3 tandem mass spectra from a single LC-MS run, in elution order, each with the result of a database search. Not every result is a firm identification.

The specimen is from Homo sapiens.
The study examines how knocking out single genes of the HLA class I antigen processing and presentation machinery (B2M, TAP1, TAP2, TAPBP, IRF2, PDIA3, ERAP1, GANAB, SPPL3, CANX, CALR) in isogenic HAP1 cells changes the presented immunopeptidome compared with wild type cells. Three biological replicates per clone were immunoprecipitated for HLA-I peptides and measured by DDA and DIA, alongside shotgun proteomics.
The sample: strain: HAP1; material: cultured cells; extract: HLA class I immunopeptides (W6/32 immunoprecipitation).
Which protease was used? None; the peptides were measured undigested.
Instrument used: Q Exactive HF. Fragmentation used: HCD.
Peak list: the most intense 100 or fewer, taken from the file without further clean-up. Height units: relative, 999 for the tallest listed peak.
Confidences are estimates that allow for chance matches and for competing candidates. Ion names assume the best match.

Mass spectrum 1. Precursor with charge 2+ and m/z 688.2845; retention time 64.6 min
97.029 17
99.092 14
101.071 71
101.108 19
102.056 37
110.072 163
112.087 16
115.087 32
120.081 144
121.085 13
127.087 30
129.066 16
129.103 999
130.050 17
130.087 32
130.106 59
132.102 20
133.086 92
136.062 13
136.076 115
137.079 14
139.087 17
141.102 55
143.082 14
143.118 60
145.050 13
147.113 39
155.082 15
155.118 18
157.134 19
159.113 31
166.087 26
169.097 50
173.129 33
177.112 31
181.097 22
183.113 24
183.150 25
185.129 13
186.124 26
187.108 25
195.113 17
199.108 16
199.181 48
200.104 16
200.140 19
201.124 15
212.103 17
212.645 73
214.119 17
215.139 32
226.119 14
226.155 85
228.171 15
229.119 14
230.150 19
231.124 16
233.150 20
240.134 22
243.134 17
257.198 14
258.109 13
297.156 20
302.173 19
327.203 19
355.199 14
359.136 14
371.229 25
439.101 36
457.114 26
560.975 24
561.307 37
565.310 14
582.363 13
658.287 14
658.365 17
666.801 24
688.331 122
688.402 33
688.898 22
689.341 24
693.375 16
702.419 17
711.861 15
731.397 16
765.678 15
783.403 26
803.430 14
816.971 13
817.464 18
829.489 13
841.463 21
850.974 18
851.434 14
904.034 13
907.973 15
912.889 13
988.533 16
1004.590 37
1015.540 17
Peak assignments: none
Candidates, best first: unknown
Measured neutral mass: 1374.554 Da

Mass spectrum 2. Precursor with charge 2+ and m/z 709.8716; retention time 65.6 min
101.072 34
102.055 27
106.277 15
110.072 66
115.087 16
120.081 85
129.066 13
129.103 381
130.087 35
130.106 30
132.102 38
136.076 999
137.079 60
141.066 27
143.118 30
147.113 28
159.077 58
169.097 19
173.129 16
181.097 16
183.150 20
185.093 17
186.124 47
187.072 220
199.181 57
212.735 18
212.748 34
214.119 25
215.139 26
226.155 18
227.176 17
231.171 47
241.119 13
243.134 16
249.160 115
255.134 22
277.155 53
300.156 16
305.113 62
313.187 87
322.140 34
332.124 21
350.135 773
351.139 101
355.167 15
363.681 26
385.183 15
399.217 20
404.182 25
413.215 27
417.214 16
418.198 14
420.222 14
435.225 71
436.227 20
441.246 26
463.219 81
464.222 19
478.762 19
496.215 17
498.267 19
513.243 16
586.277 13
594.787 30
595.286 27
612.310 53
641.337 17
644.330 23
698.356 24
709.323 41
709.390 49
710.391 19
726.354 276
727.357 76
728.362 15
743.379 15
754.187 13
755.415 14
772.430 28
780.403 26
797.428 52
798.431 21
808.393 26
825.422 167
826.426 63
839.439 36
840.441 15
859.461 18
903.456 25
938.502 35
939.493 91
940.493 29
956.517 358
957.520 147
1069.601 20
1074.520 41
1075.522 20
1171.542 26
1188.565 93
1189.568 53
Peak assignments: none
Candidates, best first: unassigned
Measured neutral mass: 1417.729 Da

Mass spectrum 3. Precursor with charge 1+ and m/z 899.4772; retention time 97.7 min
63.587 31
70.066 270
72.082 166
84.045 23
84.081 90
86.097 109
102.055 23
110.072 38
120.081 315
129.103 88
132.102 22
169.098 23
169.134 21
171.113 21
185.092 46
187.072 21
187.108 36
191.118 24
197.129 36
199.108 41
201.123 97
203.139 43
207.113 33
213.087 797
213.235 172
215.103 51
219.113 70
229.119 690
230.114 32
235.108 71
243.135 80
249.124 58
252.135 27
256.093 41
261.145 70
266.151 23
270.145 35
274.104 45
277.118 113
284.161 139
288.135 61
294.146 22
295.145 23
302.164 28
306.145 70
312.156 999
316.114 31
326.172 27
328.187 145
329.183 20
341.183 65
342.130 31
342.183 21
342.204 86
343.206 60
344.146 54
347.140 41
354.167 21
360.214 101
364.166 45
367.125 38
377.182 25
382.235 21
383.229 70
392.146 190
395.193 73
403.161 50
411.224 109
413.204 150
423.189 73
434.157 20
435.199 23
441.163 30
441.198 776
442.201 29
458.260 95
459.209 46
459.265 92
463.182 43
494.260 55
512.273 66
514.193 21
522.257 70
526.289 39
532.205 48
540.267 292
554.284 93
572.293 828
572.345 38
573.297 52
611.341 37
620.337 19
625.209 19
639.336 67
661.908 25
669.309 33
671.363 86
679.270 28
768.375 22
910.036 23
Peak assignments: 312.156 -> int(VPD), 572.293 -> y5, 441.198 -> int(EVPD), 229.119 -> b2, 540.267 -> b5, 70.066 -> imm(P), 72.082 -> imm(V), 328.187 -> b3, 411.224 -> int(VPDV), 86.097 -> imm(L/I), 360.214 -> y3, 201.123 -> a2, 554.284 -> y5-H2O, 342.204 -> y3-H2O, 671.363 -> y6, 243.135 -> y2-H2O, 261.145 -> y2, 522.257 -> b5-H2O, 639.336 -> b6, 512.273 -> a5, 344.146 -> int(DVE), 573.297 -> y5 isotope, 611.341 -> a6, 442.201 -> int(EVPD) isotope, 326.172 -> int(EVP), 102.055 -> imm(E), 84.045 -> imm(E-H2O), 132.102 -> y1, 768.375 -> b7
Candidates, best first:
- VEVPDVEL (prob. 90%)
Modified residues: none; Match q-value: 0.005; Measured neutral mass: 898.470 Da